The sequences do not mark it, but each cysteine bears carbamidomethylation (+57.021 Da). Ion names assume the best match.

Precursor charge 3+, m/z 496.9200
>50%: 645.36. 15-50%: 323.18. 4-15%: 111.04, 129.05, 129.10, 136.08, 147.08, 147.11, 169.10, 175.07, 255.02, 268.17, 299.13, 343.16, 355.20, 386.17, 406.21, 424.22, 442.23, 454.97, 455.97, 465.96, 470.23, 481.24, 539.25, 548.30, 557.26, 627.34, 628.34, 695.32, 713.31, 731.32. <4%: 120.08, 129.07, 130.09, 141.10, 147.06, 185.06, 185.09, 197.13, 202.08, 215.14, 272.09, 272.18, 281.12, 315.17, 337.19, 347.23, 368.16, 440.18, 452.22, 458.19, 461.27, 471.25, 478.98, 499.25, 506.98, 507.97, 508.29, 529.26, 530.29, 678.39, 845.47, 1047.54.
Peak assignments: 147.11 [y1], 347.23 [y3], 461.27 [y4], 548.30 [y5], 645.36 [y6], 323.18 [y6^2], 845.47 [y8], 1047.54 [y10], 175.07 [b2], 343.16 [b4], 442.23 [b5], 529.26 [b6], 731.32 [b8], 129.10 [y1-18], 130.09 [y1-17], 530.29 [y5-18], 627.34 [y6-18], 424.22 [b5-18], 713.31 [b8-18], 147.08 [a2], 315.17 [a4], 141.10 [PA-28 internal], 169.10 [PA internal], 185.09 [SP internal], 202.08 [SN internal], 268.17 [PAV internal], 281.12 [PSN-18 internal], 299.13 [PSN internal], 355.20 [SPAV internal], 386.17 [PSNS internal], 470.23 [PAVSD internal], 499.25 [PSNSL internal], 557.26 [PAVSDS internal]
Top hit: SSPAVSDSLPSNSLK
Posterior probability: 0.99
Precursor mass error: -5.8 ppm
Protein: Dual specificity mitogen-activated protein kinase kinase 5 (MAP2K5, Q13163)
Residues: 132-146
Residues the ladder does not order: P3-A4, S13-L14

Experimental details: Organism: Homo sapiens. Fragmented using HCD.